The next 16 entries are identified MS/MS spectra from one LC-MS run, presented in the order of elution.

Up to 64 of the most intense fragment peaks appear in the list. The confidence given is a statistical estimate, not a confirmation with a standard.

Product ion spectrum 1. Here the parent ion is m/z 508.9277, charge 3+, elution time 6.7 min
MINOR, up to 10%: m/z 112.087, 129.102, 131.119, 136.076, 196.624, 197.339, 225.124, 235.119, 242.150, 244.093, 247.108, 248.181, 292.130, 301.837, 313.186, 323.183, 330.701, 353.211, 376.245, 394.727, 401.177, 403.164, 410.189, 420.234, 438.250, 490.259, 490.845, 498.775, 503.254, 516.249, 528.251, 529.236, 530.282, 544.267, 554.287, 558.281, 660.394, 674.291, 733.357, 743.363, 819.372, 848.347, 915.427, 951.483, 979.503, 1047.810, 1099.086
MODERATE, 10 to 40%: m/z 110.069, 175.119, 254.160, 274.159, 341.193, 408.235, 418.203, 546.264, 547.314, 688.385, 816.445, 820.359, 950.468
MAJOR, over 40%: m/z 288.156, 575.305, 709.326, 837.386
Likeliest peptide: RPSPHLQYQNER
Posterior probability: 99%
Modifications: none | Theoretical neutral mass: 1523.7593 Da | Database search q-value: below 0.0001
Labelled peaks: y1+ = 175.119 | y3+ = 418.203 | y4+ = 546.264 | y5+ = 709.326 | y6+ = 837.386 | y7+ = 950.468 | y8++ = 544.267 | b2+ = 254.160 | b3+ = 341.193 | b4+ = 438.250 | b5+ = 575.305 | b5++ = 288.156 | b6+ = 688.385 | b7+ = 816.445 | b8+ = 979.503 | b8++ = 490.259 | b9++ = 554.287 | y3-NH3+ = 401.177 | y4-H2O+ = 528.251 | y4-NH3+ = 529.236 | y6-H2O+ = 819.372 | y6-NH3+ = 820.359 | y6-H2O++ = 410.189 | b3-H2O+ = 323.183 | b4-H2O+ = 420.234 | b5-NH3+ = 558.281 | a6+ = 660.394 | p-NH3+++ = 503.254 | internal PH = 235.119 | internal LQ = 242.150 | internal NE = 244.093 | internal QY = 292.130 | imm. R-NH3 = 112.087 | imm. Y = 136.076

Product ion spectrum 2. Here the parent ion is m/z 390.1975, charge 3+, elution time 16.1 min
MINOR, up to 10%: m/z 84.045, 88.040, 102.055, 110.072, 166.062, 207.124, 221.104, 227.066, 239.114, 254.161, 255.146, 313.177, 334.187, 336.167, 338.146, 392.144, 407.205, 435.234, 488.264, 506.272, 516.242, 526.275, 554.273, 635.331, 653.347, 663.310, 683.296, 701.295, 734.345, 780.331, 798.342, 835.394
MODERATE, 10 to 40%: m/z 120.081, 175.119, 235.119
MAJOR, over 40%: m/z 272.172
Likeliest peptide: VPHTAFEDPR
Posterior probability: 99%
Modifications: none | Theoretical neutral mass: 1167.5673 Da | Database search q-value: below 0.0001
Labelled peaks: y1+ = 175.119 | y2+ = 272.172 | y4+ = 516.242 | y5+ = 663.310 | y6+ = 734.345 | y7+ = 835.394 | b3+ = 334.187 | b4+ = 435.234 | b5+ = 506.272 | b6+ = 653.347 | y2-H2O+ = 254.161 | y2-NH3+ = 255.146 | b5-H2O+ = 488.264 | b6-H2O+ = 635.331 | internal PH-CO = 207.124 | internal HT-H2O = 221.104 | internal PH = 235.119 | internal HT = 239.114 | internal PHT = 336.167 | internal FED = 392.144 | internal PHTA = 407.205 | internal PHTAF = 554.273 | imm. E-H2O = 84.045 | imm. D = 88.040 | imm. E = 102.055 | imm. H = 110.072 | imm. F = 120.081

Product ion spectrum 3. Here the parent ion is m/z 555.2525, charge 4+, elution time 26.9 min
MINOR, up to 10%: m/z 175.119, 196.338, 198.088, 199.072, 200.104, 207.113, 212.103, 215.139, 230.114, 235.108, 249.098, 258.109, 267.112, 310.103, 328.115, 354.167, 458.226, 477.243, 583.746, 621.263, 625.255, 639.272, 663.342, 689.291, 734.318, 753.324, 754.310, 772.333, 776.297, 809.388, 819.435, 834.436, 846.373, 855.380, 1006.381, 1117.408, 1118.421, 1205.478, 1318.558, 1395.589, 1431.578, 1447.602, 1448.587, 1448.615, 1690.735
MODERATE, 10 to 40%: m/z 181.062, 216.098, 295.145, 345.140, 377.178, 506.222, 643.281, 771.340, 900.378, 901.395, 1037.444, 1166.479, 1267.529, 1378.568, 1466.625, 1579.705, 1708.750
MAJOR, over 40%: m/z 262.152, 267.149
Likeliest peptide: FFSQELAQTEHEQHEDSR
Posterior probability: 99%
Modifications: none | Theoretical neutral mass: 2216.9723 Da | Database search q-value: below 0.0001
Labelled peaks: y1+ = 175.119 | y2+ = 262.152 | y3+ = 377.178 | y4+ = 506.222 | y5+ = 643.281 | y6+ = 771.340 | y7+ = 900.378 | y8+ = 1037.444 | y9+ = 1166.479 | y9++ = 583.746 | y10+ = 1267.529 | y11+ = 1395.589 | y12+ = 1466.625 | y13+ = 1579.705 | y14+ = 1708.750 | b2+ = 295.145 | b5+ = 639.272 | y6-H2O+ = 753.324 | y6-NH3+ = 754.310 | y10-H2O++ = 625.255 | y11-NH3+ = 1378.568 | y11-H2O++ = 689.291 | y12-H2O+ = 1448.615 | y14-H2O+ = 1690.735 | y14-NH3++ = 846.373 | b5-H2O+ = 621.263 | a2+ = 267.149 | internal SQ-H2O = 198.088 | internal AQ = 200.104 | internal FS-CO = 207.113 | internal QT-H2O = 212.103 | internal SQ = 216.098 | internal QT = 230.114 | internal FS = 235.108 | internal QE = 258.109 | internal SQE = 345.140 | internal SQEL = 458.226

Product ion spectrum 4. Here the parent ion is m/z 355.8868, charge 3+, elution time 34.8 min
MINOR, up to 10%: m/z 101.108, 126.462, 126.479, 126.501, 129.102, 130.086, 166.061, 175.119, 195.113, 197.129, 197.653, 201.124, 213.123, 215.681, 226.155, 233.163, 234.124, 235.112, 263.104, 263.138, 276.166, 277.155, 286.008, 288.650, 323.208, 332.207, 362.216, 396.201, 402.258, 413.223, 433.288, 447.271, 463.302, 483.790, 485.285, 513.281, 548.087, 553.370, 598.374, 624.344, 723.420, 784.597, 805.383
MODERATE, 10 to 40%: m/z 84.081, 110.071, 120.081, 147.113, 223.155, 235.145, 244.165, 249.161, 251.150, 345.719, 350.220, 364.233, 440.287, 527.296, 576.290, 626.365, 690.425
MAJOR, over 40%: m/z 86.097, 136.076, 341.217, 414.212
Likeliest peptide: VYLHIVPPK
Posterior probability: 99%
Modifications: none | Theoretical neutral mass: 1064.6383 Da | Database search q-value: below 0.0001
Labelled peaks: y1+ = 147.113 | y2+ = 244.165 | y3+ = 341.217 | y4+ = 440.287 | y5+ = 553.370 | y6+ = 690.425 | y6++ = 345.719 | y7++ = 402.258 | y8++ = 483.790 | b2+ = 263.138 | b4+ = 513.281 | b5+ = 626.365 | y1-H2O+ = 129.102 | y1-NH3+ = 130.086 | y2-H2O+ = 226.155 | y3-H2O+ = 323.208 | a2+ = 235.145 | a4+ = 485.285 | a5+ = 598.374 | internal PP = 195.113 | internal VP = 197.129 | internal LH-CO = 223.155 | internal YL-CO = 249.161 | internal LH = 251.150 | internal YL = 277.155 | internal HIV = 350.220 | internal LHI = 364.233 | internal YLH = 414.212 | internal HIVP = 447.271 | internal LHIV = 463.302 | internal YLHI = 527.296 | imm. K-NH3 = 84.081 | imm. L/I = 86.097 | imm. K = 101.108 | imm. H = 110.071 | imm. Y = 136.076

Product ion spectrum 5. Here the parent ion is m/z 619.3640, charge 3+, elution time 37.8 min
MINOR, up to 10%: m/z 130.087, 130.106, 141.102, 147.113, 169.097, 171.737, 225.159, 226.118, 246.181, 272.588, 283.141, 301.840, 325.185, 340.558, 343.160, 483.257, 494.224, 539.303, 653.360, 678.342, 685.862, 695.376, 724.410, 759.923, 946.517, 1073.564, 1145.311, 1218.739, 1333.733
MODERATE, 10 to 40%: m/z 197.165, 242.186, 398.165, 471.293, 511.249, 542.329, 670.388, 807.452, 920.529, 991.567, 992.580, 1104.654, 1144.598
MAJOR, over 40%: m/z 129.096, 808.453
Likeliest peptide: LKPANDILALHQAPQVK
Posterior probability: 99%
Modifications: none | Theoretical neutral mass: 1855.0680 Da | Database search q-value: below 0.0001
Labelled peaks: y1+ = 147.113 | y2+ = 246.181 | y4+ = 471.293 | y5+ = 542.329 | y6+ = 670.388 | y7+ = 807.452 | y8+ = 920.529 | y9+ = 991.567 | y10+ = 1104.654 | b2+ = 242.186 | y1-NH3+ = 130.087 | y6-NH3+ = 653.360 | b2-NH3+ = 225.159 | internal PAN = 283.141 | internal PQV = 325.185 | internal NDI = 343.160 | internal PAND = 398.165 | internal PANDI = 511.249

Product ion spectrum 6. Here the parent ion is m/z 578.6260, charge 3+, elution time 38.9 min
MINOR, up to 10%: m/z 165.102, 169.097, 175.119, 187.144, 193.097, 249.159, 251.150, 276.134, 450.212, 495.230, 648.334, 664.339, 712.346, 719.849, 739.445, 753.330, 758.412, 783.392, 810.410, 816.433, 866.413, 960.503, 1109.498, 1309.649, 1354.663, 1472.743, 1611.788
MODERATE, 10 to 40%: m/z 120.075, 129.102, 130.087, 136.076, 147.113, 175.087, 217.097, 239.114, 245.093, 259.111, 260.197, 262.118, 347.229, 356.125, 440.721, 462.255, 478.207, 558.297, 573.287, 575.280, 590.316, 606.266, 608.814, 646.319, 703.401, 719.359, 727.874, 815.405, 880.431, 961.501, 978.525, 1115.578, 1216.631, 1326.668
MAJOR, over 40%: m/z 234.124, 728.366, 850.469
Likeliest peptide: NFQQTHQFLQDSLK
Posterior probability: 99%
Modifications: none | Theoretical neutral mass: 1732.8533 Da | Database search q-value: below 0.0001
Labelled peaks: y1+ = 147.113 | y2+ = 260.197 | y3+ = 347.229 | y4+ = 462.255 | y5+ = 590.316 | y6+ = 703.401 | y7+ = 850.469 | y8+ = 978.525 | y9+ = 1115.578 | y9++ = 558.297 | y10+ = 1216.631 | y10++ = 608.814 | y12+ = 1472.743 | y13++ = 810.410 | b2+ = 262.118 | y1-H2O+ = 129.102 | y1-NH3+ = 130.087 | y5-NH3+ = 573.287 | y8-H2O+ = 960.503 | y8-NH3+ = 961.501 | y11-H2O+ = 1326.668 | y11-NH3++ = 664.339 | y12-H2O++ = 727.874 | y12-NH3++ = 728.366 | b2-NH3+ = 245.093 | a2+ = 234.124 | internal TH = 239.114 | internal FQ = 276.134 | internal QQTH = 495.230

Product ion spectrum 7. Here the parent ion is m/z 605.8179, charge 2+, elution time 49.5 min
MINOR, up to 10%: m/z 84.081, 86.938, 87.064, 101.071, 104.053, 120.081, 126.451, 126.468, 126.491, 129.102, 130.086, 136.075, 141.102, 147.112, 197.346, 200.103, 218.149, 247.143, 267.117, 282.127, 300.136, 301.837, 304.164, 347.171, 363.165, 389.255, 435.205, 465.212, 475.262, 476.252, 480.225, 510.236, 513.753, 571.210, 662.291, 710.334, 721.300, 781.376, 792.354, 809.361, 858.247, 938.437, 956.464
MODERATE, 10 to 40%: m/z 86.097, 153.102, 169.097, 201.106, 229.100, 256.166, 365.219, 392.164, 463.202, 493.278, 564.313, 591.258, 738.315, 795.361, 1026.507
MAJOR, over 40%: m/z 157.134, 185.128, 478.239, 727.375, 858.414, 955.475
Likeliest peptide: AIAPMYAQFAK
Posterior probability: 99%
Modifications: none | Theoretical neutral mass: 1209.6216 Da | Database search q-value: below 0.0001
Labelled peaks: y1+ = 147.112 | y2+ = 218.149 | y3+ = 365.219 | y4+ = 493.278 | y5+ = 564.313 | y6+ = 727.375 | y7+ = 858.414 | y8+ = 955.475 | y8++ = 478.239 | y9+ = 1026.507 | y9++ = 513.753 | b2+ = 185.128 | b3+ = 256.166 | y1-H2O+ = 129.102 | y1-NH3+ = 130.086 | y4-NH3+ = 476.252 | y8-NH3+ = 938.437 | a2+ = 157.134 | internal AP-CO = 141.102 | internal AP = 169.097 | internal AQ = 200.103 | internal PM-CO = 201.106 | internal PM = 229.100 | internal APM = 300.136 | internal AQF = 347.171 | internal YAQ = 363.165 | internal PMY = 392.164 | internal APMY = 463.202 | internal YAQF = 510.236 | internal PMYAQ = 591.258 | imm. K-NH3 = 84.081 | imm. L/I = 86.097 | imm. Q = 101.071 | imm. M = 104.053 | imm. F = 120.081 | imm. Y = 136.075

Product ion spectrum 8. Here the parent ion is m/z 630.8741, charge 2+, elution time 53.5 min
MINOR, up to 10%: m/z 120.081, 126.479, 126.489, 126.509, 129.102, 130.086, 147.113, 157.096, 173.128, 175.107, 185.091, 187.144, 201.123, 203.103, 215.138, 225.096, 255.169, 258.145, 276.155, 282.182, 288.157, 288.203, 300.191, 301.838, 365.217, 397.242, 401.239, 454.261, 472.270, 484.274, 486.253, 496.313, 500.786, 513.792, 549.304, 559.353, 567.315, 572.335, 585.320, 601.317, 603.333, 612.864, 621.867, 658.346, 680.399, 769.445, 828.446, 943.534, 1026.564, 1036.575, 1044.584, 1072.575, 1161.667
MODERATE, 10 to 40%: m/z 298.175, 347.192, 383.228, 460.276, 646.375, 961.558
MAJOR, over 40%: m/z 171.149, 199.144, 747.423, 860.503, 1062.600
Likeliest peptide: VVTTLTSVLAEK
Posterior probability: 99%
Modifications: none | Theoretical neutral mass: 1259.7337 Da | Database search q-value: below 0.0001
Labelled peaks: y1+ = 147.113 | y2+ = 276.155 | y3+ = 347.192 | y4+ = 460.276 | y6+ = 646.375 | y7+ = 747.423 | y8+ = 860.503 | y9+ = 961.558 | y10+ = 1062.600 | y11+ = 1161.667 | b2+ = 199.144 | b3+ = 300.191 | b4+ = 401.239 | y1-H2O+ = 129.102 | y1-NH3+ = 130.086 | y2-H2O+ = 258.145 | y10-H2O+ = 1044.584 | y11-H2O++ = 572.335 | b3-H2O+ = 282.182 | b4-H2O+ = 383.228 | b5-H2O+ = 496.313 | a2+ = 171.149 | p-H2O++ = 621.867 | internal VT-CO = 173.128 | internal TT-CO = 175.107 | internal TT-H2O = 185.091 | internal TL-CO = 187.144 | internal VT = 201.123 | internal TT = 203.103 | internal TL = 215.138 | internal TSV = 288.157

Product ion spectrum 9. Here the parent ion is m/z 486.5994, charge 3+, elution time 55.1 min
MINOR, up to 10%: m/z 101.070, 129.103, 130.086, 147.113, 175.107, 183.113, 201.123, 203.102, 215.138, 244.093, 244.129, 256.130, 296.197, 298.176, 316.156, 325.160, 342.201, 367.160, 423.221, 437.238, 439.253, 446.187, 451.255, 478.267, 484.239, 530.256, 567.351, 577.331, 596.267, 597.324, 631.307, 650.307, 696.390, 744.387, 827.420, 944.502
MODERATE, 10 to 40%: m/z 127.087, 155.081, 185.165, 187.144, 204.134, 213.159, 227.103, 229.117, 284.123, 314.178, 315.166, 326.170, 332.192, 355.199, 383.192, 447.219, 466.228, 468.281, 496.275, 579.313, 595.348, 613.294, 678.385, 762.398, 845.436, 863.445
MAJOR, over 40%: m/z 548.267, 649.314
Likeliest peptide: GPEVLVTLTTDQGK
Posterior probability: 99%
Modifications: none | Theoretical neutral mass: 1456.7773 Da | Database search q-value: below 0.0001
Labelled peaks: y1+ = 147.113 | y2+ = 204.134 | y3+ = 332.192 | y4+ = 447.219 | y5+ = 548.267 | y6+ = 649.314 | y6++ = 325.160 | y7+ = 762.398 | y8+ = 863.445 | b2+ = 155.081 | b3+ = 284.123 | b4+ = 383.192 | b5+ = 496.275 | b6+ = 595.348 | b7+ = 696.390 | y1-H2O+ = 129.103 | y1-NH3+ = 130.086 | y3-NH3+ = 315.166 | y5-H2O+ = 530.256 | y6-H2O+ = 631.307 | y6-H2O++ = 316.156 | y7-H2O+ = 744.387 | y8-H2O+ = 845.436 | y8-H2O++ = 423.221 | y9-H2O+ = 944.502 | b5-H2O+ = 478.267 | b6-H2O+ = 577.331 | b7-H2O+ = 678.385 | a2+ = 127.087 | a3+ = 256.130 | a4+ = 355.199 | a5+ = 468.281 | a6+ = 567.351 | internal TT-CO = 175.107 | internal VT-H2O = 183.113 | internal VL-CO = 185.165 | internal TL-CO = 187.144 | internal VT = 201.123 | internal TT = 203.102 | internal VL = 213.159 | internal TL = 215.138 | internal PE = 227.103 | internal EV = 229.117 | internal DQ = 244.093 | internal PEV = 326.170 | internal EVL = 342.201 | internal PEVL = 439.253 | internal TTDQ = 446.187 | imm. Q = 101.070

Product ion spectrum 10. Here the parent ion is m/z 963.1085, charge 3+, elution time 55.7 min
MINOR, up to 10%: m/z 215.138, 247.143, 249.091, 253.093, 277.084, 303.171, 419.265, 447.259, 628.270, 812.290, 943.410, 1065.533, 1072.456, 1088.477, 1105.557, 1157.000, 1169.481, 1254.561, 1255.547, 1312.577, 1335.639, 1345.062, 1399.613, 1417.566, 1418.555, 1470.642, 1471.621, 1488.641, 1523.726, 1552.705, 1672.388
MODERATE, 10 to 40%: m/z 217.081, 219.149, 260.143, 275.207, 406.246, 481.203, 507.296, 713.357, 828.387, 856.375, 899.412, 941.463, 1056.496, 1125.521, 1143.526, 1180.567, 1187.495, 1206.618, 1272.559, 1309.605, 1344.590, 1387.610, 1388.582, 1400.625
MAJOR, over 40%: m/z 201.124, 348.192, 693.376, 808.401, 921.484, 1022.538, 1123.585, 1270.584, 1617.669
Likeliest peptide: TVFVEHDLDSEDTEM[Oxidation]TTIDWTMKK
Posterior probability: 99%
Modifications: oxidation on M15 | Theoretical neutral mass: 2886.2939 Da | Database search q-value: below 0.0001
Labelled peaks: y2+ = 275.207 | y3+ = 406.246 | y4+ = 507.296 | y5+ = 693.376 | y6+ = 808.401 | y7+ = 921.484 | y8+ = 1022.538 | y9+ = 1123.585 | y21++ = 1270.584 | b2+ = 201.124 | b3+ = 348.192 | b4+ = 447.259 | b6+ = 713.357 | b7+ = 828.387 | b8+ = 941.463 | b9+ = 1056.496 | b10+ = 1143.526 | b11+ = 1272.559 | b12+ = 1387.610 | b13+ = 1488.641 | b14+ = 1617.669 | y9-H2O+ = 1105.557 | y10-CH4SO+ = 1206.618 | b10-H2O+ = 1125.521 | b11-H2O+ = 1254.561 | b13-H2O+ = 1470.642 | a4+ = 419.265 | internal TI = 215.138 | internal SE = 217.081 | internal VF-CO = 219.149 | internal VF = 247.143 | internal M[Oxidation]T = 249.091 | internal HD = 253.093 | internal MK = 260.143 | internal EM[Oxidation] = 277.084 | internal VEHD = 481.203

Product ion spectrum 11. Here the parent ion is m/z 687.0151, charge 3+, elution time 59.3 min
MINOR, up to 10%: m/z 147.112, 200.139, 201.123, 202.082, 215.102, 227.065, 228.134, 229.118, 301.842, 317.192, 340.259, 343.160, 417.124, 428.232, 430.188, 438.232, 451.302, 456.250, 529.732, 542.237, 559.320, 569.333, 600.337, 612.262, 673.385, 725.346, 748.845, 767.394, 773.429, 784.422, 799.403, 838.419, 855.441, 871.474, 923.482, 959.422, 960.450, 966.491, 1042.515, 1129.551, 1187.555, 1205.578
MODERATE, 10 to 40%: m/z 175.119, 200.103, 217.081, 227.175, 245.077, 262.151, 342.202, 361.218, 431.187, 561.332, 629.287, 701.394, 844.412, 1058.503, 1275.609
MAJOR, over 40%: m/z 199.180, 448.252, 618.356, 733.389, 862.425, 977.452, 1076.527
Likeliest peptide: LIDLNSQAQVDEDGLSVSR
Posterior probability: 99%
Modifications: none | Theoretical neutral mass: 2058.0229 Da | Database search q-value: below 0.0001
Labelled peaks: y1+ = 175.119 | y2+ = 262.151 | y3+ = 361.218 | y4+ = 448.252 | y5+ = 561.332 | y6+ = 618.356 | y7+ = 733.389 | y8+ = 862.425 | y9+ = 977.452 | y10+ = 1076.527 | y12+ = 1275.609 | b2+ = 227.175 | b3+ = 342.202 | b5+ = 569.333 | b7+ = 784.422 | y6-H2O+ = 600.337 | y8-H2O+ = 844.412 | y10-H2O+ = 1058.503 | y11-NH3+ = 1187.555 | b7-NH3+ = 767.394 | b8-NH3+ = 838.419 | b9-NH3+ = 966.491 | a2+ = 199.180 | internal QA = 200.103 | internal LN-CO = 200.139 | internal LS = 201.123 | internal NS = 202.082 | internal VD = 215.102 | internal DE-CO = 217.081 | internal DE-H2O = 227.065 | internal LN = 228.134 | internal ID = 229.118 | internal DE = 245.077 | internal DLN = 343.160 | internal DEDG = 417.124

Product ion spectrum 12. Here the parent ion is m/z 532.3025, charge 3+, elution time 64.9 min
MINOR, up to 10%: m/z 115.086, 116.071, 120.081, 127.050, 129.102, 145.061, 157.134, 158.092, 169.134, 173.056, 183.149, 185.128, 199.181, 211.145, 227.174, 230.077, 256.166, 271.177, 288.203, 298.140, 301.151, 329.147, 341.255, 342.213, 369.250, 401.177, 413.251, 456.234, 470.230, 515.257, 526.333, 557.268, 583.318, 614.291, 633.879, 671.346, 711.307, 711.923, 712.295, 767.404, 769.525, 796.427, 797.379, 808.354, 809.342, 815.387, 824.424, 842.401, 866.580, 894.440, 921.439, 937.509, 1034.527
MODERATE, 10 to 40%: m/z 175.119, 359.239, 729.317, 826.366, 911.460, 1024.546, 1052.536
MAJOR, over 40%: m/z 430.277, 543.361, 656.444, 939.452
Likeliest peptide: DGGVERDPLILAAIR
Posterior probability: 99%
Modifications: none | Theoretical neutral mass: 1593.8839 Da | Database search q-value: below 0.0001
Labelled peaks: y1+ = 175.119 | y2+ = 288.203 | y3+ = 359.239 | y4+ = 430.277 | y5+ = 543.361 | y6+ = 656.444 | y7+ = 769.525 | y8+ = 866.580 | y11++ = 633.879 | y13++ = 711.923 | b2+ = 173.056 | b3+ = 230.077 | b4+ = 329.147 | b6+ = 614.291 | b7+ = 729.317 | b8+ = 826.366 | b9+ = 939.452 | b9++ = 470.230 | b10+ = 1052.536 | b11++ = 583.318 | y1-NH3+ = 158.092 | y2-NH3+ = 271.177 | y3-NH3+ = 342.213 | y4-NH3+ = 413.251 | y5-NH3+ = 526.333 | b7-H2O+ = 711.307 | b7-NH3+ = 712.295 | b8-H2O+ = 808.354 | b8-NH3+ = 809.342 | b9-H2O+ = 921.439 | b10-H2O+ = 1034.527 | a2+ = 145.061 | a4+ = 301.151 | a9+ = 911.460 | a10+ = 1024.546 | internal LA-CO = 157.134 | internal PL-CO = 183.149 | internal LA = 185.128 | internal LI-CO = 199.181 | internal PL = 211.145 | internal LI = 227.174 | internal LAA = 256.166 | internal ILAA = 369.250 | internal ERD = 401.177

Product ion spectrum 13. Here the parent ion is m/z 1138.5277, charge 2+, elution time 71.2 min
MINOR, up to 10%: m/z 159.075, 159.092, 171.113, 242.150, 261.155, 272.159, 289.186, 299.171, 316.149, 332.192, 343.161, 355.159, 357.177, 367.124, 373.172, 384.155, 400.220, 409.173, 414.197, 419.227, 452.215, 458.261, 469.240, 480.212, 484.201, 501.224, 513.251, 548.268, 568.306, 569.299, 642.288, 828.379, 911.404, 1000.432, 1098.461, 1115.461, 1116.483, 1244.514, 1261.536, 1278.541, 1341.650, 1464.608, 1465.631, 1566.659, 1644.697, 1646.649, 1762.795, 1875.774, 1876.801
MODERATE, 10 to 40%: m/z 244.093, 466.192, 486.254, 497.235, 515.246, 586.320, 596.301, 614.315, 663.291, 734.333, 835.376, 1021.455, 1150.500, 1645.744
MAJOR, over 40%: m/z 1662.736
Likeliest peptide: TGLQDVPTWQEWTADESAGGK
Posterior probability: 99%
Modifications: none | Theoretical neutral mass: 2275.0393 Da | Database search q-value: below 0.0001
Labelled peaks: y3+ = 261.155 | y4+ = 332.192 | y5+ = 419.227 | y6+ = 548.268 | y7+ = 663.291 | y8+ = 734.333 | y9+ = 835.376 | y10+ = 1021.455 | y11+ = 1150.500 | y12+ = 1278.541 | y15+ = 1662.736 | y17+ = 1876.801 | b2+ = 159.075 | b3+ = 272.159 | b4+ = 400.220 | b5+ = 515.246 | b6+ = 614.315 | y12-NH3+ = 1261.536 | b5-H2O+ = 497.235 | b6-H2O+ = 596.301 | a6+ = 586.320 | internal GL = 171.113 | internal LQ = 242.150 | internal QD = 244.093 | internal GLQ = 299.171 | internal QDV = 343.161 | internal LQD = 357.177 | internal GLQD = 414.197 | internal PTWQE = 642.288 | imm. W = 159.092

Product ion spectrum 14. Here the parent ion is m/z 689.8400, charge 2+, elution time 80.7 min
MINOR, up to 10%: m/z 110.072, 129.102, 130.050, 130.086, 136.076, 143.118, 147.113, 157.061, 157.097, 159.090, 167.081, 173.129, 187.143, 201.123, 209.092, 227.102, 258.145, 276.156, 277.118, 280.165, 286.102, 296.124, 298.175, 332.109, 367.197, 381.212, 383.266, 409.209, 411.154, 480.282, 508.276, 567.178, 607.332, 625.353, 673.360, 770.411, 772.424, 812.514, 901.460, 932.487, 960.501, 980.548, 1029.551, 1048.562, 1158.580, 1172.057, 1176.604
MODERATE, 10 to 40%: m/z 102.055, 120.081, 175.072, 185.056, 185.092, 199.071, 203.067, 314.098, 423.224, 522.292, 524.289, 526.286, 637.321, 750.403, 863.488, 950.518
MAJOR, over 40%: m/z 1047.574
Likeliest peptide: DSEPSLLDVFEK
Posterior probability: 99%
Modifications: none | Theoretical neutral mass: 1377.6664 Da | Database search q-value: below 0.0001
Labelled peaks: y1+ = 147.113 | y2+ = 276.156 | y3+ = 423.224 | y4+ = 522.292 | y5+ = 637.321 | y6+ = 750.403 | y7+ = 863.488 | y8+ = 950.518 | y9+ = 1047.574 | y9++ = 524.289 | y10+ = 1176.604 | b2+ = 203.067 | b3+ = 332.109 | y1-H2O+ = 129.102 | y1-NH3+ = 130.086 | y2-H2O+ = 258.145 | y9-H2O+ = 1029.551 | b2-H2O+ = 185.056 | b3-H2O+ = 314.098 | b4-H2O+ = 411.154 | a2+ = 175.072 | internal PS-CO = 157.097 | internal PS-H2O = 167.081 | internal SL-CO = 173.129 | internal PS = 185.092 | internal SL = 201.123 | internal EP-H2O = 209.092 | internal EP = 227.102 | internal FE = 277.118 | internal PSL-H2O = 280.165 | internal PSL = 298.175 | internal PSLLD = 526.286 | internal PSLLDV = 625.353 | imm. E = 102.055 | imm. F = 120.081

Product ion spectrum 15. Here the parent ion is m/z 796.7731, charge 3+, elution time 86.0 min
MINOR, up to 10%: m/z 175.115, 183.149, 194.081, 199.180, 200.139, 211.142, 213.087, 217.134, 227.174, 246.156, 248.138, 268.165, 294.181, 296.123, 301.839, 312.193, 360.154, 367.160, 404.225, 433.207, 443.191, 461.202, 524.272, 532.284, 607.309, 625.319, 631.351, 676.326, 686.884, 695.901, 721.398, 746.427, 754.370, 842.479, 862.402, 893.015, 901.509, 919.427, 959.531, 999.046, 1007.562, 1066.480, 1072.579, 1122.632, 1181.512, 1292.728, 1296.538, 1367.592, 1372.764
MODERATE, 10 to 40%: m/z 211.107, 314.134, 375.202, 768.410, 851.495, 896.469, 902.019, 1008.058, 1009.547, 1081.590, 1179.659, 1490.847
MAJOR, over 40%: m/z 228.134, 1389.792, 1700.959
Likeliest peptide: VQFPDTPLTPLGLLQHVQTQR
Posterior probability: 99%
Modifications: none | Theoretical neutral mass: 2387.2961 Da | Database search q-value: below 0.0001
Labelled peaks: y3+ = 404.225 | y4+ = 532.284 | y5+ = 631.351 | y6+ = 768.410 | y7+ = 896.469 | y8+ = 1009.547 | y9+ = 1122.632 | y10+ = 1179.659 | y12+ = 1389.792 | y13+ = 1490.847 | y16++ = 901.509 | y18++ = 1007.562 | b2+ = 228.134 | b3+ = 375.202 | y12-NH3+ = 1372.764 | y12-NH3++ = 686.884 | y15-NH3++ = 842.479 | y18-NH3++ = 999.046 | y19-NH3++ = 1072.579 | b2-NH3+ = 211.107 | a2+ = 200.139 | internal PL-CO = 183.149 | internal PL = 211.142 | internal PD = 213.087 | internal PLG = 268.165 | internal TPL-H2O = 294.181 | internal PDT-H2O = 296.123 | internal TPL = 312.193 | internal PDT = 314.134 | internal FPD = 360.154 | internal FPDT = 461.202 | internal PDTPL = 524.272 | internal PDTPLT = 625.319
Probably mixed in: ILADDFGWDVTDAR, charge 2, m/z 797.38; its peaks: b2+ = 227.174 | y2+ = 246.156 | y6+ = 676.326 | y7+ = 862.402 | y8+ = 919.427 | y12+ = 1367.592

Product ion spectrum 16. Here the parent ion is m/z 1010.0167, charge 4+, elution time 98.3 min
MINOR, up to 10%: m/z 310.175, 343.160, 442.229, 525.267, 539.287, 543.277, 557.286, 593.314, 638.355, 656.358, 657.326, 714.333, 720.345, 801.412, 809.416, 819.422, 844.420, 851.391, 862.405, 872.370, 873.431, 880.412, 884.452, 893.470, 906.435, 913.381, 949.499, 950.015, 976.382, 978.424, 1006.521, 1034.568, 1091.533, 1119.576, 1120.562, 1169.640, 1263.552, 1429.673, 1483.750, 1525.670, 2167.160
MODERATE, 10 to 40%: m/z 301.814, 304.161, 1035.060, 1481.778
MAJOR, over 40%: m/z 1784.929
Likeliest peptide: DVGAVTLYSTTGEDQYGLVGILPAGGPPVTTAVYVRDER
Posterior probability: 90%
Modifications: none | Theoretical neutral mass: 4036.0429 Da | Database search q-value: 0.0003
Labelled peaks: y2+ = 304.161 | y17+ = 1784.929 | y18++ = 949.499 | y20++ = 1034.568 | y21+ = 2167.160 | b4+ = 343.160 | b5+ = 442.229 | b6+ = 543.277 | b7+ = 656.358 | b8+ = 819.422 | y4-H2O+ = 557.286 | y5-NH3+ = 657.326 | y9-NH3+ = 1091.533 | y17-NH3++ = 884.452 | b6-H2O+ = 525.267 | b7-H2O+ = 638.355 | b8-H2O+ = 801.412

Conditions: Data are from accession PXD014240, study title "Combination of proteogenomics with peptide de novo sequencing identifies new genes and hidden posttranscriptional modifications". The sample was prepared from Sordaria macrospora. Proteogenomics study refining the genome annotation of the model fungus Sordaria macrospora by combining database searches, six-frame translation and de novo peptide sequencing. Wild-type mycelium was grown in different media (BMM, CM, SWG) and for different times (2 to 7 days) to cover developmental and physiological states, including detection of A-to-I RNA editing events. Experimental condition: strain: R19027 (wild type); genotype: wild type; genome: PRJNA391581; material: mycelium; time: 7 days; medium: BMM liquid medium; method: trypsin digestion, pH 8. The proteins were cleaved with trypsin.